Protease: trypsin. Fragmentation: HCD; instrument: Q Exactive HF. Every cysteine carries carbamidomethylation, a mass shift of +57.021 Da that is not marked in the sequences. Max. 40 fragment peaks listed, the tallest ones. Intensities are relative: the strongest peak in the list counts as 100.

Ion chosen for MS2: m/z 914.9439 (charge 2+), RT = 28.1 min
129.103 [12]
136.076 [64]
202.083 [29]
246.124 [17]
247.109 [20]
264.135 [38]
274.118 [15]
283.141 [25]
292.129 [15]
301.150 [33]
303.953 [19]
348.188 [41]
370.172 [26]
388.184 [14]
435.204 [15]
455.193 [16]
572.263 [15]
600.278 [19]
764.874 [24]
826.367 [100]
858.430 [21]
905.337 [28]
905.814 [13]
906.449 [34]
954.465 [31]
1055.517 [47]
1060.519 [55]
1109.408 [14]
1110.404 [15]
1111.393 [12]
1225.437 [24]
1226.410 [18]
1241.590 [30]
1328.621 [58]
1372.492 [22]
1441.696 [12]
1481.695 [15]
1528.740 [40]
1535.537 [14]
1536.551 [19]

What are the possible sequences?
NSVSLSWTKPEHDGGSK (99%)

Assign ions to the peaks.
y1-H2O (129.10), b2 (202.08), internal SW-CO (246.12), internal SW (274.12), b3-H2O (283.14), b3 (301.15), y4 (348.19), b4-H2O (370.17), b4 (388.18), y6 (600.28), y14²⁺ (764.87), y8 (826.37), y9 (954.47), y10 (1055.52), y11 (1241.59), y12 (1328.62), y13 (1441.70), b13 (1481.70), y14 (1528.74)